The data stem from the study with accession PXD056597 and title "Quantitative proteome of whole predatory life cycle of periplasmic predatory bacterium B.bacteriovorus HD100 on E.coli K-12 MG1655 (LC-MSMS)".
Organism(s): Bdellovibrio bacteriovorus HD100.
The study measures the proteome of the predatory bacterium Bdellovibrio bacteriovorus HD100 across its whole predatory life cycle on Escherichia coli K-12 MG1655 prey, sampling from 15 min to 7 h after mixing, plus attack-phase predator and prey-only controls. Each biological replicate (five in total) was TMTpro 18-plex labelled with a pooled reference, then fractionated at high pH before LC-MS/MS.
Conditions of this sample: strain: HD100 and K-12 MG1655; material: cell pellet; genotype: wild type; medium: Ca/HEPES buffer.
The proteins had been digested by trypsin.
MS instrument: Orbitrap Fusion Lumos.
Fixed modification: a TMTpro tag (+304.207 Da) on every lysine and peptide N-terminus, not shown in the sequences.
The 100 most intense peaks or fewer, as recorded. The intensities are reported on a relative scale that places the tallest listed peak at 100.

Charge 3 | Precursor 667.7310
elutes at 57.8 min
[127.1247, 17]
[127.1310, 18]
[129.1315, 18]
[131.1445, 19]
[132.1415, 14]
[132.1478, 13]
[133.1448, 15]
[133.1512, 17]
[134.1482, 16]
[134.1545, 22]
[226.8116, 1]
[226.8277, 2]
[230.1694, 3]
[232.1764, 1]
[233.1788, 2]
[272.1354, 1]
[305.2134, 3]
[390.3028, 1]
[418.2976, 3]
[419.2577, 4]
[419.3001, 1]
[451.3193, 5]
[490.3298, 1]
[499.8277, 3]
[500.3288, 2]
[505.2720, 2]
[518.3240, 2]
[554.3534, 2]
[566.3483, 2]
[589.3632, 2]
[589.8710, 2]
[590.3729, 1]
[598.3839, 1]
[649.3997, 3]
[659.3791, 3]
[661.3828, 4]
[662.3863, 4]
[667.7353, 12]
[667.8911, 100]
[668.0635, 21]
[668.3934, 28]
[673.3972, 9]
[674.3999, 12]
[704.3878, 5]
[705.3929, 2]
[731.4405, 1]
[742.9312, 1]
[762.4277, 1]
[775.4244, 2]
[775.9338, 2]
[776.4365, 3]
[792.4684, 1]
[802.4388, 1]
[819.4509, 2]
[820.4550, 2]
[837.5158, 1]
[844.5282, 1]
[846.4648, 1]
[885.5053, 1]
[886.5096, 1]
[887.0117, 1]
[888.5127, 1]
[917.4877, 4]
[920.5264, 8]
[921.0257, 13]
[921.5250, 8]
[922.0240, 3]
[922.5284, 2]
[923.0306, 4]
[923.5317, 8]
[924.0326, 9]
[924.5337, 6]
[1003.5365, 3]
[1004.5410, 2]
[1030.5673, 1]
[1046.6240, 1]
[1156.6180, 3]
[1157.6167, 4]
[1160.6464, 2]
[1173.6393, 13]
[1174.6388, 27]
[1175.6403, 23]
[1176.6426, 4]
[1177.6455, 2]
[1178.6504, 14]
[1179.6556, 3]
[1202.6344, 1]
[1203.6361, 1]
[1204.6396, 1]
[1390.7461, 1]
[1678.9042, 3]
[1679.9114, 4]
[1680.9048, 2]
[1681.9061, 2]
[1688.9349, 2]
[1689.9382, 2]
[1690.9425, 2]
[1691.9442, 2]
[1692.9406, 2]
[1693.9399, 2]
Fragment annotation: 451.3193 y1 +K, 566.3483 y2 +D, 499.8277 y3++ +K, 649.3997 y6++ +ALD, 419.2577 b1 +N, 518.3240 b2 +V, 589.3632 b3 +A, 704.3878 b4 +D, 775.4244 b5 +A, 888.5127 b6 +L, 1003.5365 b7 +D, 490.3298 a2, 667.7353 parent+++, 305.2134 whole tag, 127.1247 reporter, 127.1310 reporter, 129.1315 reporter, 131.1445 reporter, 132.1415 reporter, 132.1478 reporter, 133.1448 reporter, 133.1512 reporter, 134.1482 reporter, 134.1545 reporter, 500.3288 y3++ isotope, 668.0635 parent+++ isotope, 668.3934 parent+++ 2nd isotope, 705.3929 b4 isotope, 1004.5410 b7 isotope
Candidate sequences:
1) NVADALDKDK (90%)
Modified residues: only the fixed ones
Calculated monoisotopic mass: 2000.1724 Da
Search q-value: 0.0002
Protein match: D-alanine--D-alanine ligase (ddl, Q6MQ94)
Residues: 27-36
Measured neutral mass: 2000.171 Da
Stretches of unproven order: none